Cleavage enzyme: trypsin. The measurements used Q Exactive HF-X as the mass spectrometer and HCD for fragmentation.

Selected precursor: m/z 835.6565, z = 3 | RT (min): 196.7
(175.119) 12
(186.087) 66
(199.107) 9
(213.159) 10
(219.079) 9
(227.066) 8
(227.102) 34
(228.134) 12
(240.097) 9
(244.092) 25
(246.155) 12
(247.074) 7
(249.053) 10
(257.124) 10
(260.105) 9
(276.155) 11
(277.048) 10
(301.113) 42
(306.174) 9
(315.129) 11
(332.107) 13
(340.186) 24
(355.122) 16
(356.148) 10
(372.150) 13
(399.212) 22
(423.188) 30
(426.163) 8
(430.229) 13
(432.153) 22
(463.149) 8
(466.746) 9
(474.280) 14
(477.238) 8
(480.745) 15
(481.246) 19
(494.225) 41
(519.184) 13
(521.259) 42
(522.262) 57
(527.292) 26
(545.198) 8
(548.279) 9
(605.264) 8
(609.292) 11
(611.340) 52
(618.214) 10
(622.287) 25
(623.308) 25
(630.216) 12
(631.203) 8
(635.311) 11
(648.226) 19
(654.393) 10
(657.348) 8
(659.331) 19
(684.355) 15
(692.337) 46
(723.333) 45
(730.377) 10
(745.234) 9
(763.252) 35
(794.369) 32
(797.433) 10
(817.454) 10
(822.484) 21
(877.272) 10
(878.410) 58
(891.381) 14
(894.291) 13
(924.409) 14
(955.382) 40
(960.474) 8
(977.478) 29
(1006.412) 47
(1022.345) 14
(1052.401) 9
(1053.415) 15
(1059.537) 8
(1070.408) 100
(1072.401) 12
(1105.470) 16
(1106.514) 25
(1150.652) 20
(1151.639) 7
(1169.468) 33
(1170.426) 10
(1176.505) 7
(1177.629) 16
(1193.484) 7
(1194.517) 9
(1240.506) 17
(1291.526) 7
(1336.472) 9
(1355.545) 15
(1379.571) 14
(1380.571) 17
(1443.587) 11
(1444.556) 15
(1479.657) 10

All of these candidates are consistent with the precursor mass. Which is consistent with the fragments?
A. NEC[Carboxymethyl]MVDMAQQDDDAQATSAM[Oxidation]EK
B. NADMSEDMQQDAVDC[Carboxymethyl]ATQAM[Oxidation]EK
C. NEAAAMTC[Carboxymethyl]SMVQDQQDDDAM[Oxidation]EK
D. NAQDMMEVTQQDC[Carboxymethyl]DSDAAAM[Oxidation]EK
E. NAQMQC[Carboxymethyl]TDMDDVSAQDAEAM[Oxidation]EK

Candidate B. Count the b and y ions that match: 4 for A, 20 for B, 5 for C, 4 for D and 5 for E.

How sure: near certain, 99%
Fragment matches:
| m/z | ion |
|---|---|
| 186.087 | b2 |
| 276.155 | y2 |
| 301.113 | b3 |
| 315.129 | QDA internal |
| 332.107 | SED internal |
| 372.150 | QQD internal |
| 423.188 | y3 |
| 430.229 | y4-CH4SO |
| 432.153 | b4 |
| 463.149 | DMSE internal |
| 494.225 | y4 |
| 519.184 | b5 |
| 605.264 | y5-NH3 |
| 622.287 | y5 |
| 630.216 | b6-H2O |
| 631.203 | b6-NH3 |
| 648.226 | b6 |
| 659.331 | y6-CH4SO |
| 723.333 | y6 |
| 745.234 | b7-H2O |
| 763.252 | b7 |
| 794.369 | y7 |
| 877.272 | b8-NH3 |
| 891.381 | y8-CH4SO |
| 894.291 | b8 |
| 955.382 | y8 |
| 1006.412 | y9-CH4SO |
| 1022.345 | b9 |
| 1052.401 | y9-H2O |
| 1070.408 | y9 |
| 1169.468 | y10 |
| 1240.506 | y11 |
| 1336.472 | b12 |
| 1355.545 | y12 |
Probably co-isolated: SSDSWEVWGSASTNR, charge 2, m/z 834.87; its peaks: y1 175.119, y4 477.238, y5 548.279, y6 635.311, y8 878.410, y9 977.478, y10 1106.514, b13 1380.571